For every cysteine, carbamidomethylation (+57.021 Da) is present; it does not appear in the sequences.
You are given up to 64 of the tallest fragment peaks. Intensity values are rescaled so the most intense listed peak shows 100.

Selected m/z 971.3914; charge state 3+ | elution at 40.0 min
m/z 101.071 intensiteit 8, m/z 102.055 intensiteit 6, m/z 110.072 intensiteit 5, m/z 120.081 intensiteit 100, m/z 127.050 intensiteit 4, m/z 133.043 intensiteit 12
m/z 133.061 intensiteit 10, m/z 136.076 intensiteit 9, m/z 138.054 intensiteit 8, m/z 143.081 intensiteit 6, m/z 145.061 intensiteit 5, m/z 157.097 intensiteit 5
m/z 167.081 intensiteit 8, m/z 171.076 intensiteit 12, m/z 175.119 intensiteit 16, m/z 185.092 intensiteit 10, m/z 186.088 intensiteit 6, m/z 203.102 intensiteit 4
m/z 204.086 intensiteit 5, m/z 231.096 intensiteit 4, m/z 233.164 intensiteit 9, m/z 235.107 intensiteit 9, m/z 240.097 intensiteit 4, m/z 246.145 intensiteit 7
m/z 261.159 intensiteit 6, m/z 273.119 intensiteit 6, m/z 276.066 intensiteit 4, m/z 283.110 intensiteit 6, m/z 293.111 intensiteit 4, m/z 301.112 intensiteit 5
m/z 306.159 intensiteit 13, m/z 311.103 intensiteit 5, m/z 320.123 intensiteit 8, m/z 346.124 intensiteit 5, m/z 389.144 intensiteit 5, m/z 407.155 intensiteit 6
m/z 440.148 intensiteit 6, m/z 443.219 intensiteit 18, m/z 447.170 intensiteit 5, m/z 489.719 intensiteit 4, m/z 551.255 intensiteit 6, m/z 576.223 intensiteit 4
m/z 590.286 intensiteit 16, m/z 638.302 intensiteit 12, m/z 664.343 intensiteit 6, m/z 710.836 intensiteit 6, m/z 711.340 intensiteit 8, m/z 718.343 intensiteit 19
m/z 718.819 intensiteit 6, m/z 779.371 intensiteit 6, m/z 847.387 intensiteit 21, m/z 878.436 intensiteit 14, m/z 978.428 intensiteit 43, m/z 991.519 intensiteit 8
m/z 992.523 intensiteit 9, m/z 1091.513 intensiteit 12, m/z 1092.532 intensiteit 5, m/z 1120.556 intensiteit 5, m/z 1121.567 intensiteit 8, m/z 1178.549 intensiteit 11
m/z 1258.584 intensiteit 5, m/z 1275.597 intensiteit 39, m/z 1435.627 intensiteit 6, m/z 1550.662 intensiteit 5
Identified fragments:
175.12  y1 +R
306.16  y2 +M
443.22  y3 +H
590.29  y4 +F
718.34  y5 +Q
847.39  y6 +E
978.43  y7 +M
489.72  y7++
1091.51  y8 +I
1178.55  y9 +S
1275.60  y10 +P
638.30  y10++
1435.63  y11 +C
1550.66  y12 +D
320.12  b3 +GDF
407.16  b4 +S
389.14  b4-H2O
145.06  a2
157.10  int(PS-CO)
167.08  int(PS-H2O)
185.09  int(PS)
186.09  int(GQ)
203.10  int(TT)
231.10  int(ET)
235.11  int(FS)
273.12  int(SGQ)
276.07  int(DC)
283.11  int(M(ox)Y-CO)
293.11  int(YE)
311.10  int(M(ox)Y)
346.12  int(TED)
440.15  int(M(ox)YE)
447.17  int(TTED)
101.07  imm Q
102.06  imm E
110.07  imm H
120.08  imm F
133.04  imm C(cam)
136.08  imm Y
Rank 1: GDFSGQM(ox)YETTEDCPSIMEQFHMR (confident)
Monoisotopic mass: 2911.1558 Da | Error: -1.2 ppm | Bonds covered: 14 of 23 | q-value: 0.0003 | Protein: Gamma-crystallin S (CRYGS, P22914) | Organism: Homo sapiens | Observed mass: 2911.152 Da

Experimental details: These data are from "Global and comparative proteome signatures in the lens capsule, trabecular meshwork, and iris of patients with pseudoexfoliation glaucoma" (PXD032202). The origin of the sample is Homo sapiens. Label-free proteomics of human eye tissues (lens capsule, trabecular meshwork, iris) from patients with pseudoexfoliation, pseudoexfoliation glaucoma and controls. The design compares glaucoma with pseudoexfoliation and with controls to find protein markers. Enzymatic digestion was performed using trypsin. Mass spectrometer Q Exactive, fragmentation HCD.